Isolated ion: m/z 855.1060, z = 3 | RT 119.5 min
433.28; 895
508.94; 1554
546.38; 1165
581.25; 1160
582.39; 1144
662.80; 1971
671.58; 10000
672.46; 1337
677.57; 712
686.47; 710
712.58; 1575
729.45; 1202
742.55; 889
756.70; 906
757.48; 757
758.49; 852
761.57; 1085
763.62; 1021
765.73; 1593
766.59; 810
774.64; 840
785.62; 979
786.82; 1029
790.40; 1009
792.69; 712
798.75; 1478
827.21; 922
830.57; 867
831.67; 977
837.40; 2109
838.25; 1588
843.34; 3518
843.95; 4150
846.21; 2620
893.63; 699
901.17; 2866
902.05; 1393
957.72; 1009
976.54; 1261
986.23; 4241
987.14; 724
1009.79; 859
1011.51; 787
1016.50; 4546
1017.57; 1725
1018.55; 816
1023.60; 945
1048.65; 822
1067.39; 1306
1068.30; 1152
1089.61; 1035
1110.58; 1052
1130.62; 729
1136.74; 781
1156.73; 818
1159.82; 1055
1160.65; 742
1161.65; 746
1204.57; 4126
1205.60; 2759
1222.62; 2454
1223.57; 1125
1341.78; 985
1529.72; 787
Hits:
1) EPPKVDLSQLDPNNPELMLQASK (confidence 90%)
Elemental formula: C111H183N29O38S | Calculated mass: 2562.3000 Da | Precursor error: -1.5 ppm | Observed mass: 2562.296 Da
Fragment annotation:
433.28	y4+
546.38	y5+
677.57	y6+
790.40	y7+
1016.50	y9+
508.94	y9++
1130.62	y10+
1341.78	y12+
671.58	y12++
785.62	y14++
1222.62	b11+
774.64	b14++
1009.79	b18++
976.54	b9-H2O+
1089.61	b10-H2O+
1204.57	b11-H2O+
1529.72	b14-H2O+
1156.73	b21-H2O++
1017.57	y9+ isotope
1205.60	b11-H2O+ isotope
1223.57	b11+ isotope

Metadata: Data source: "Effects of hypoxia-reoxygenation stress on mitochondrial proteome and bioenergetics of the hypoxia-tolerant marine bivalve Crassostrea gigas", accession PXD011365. The sample was obtained from Magallana gigas. The sample: material: gill mitochondria; extract: phosphoprotein-enriched mitochondrial proteins. The protein sample was treated with trypsin for digestion. Peptide fragmentation: CID. Fragments were measured at unit resolution, so match them within 0.5 m/z.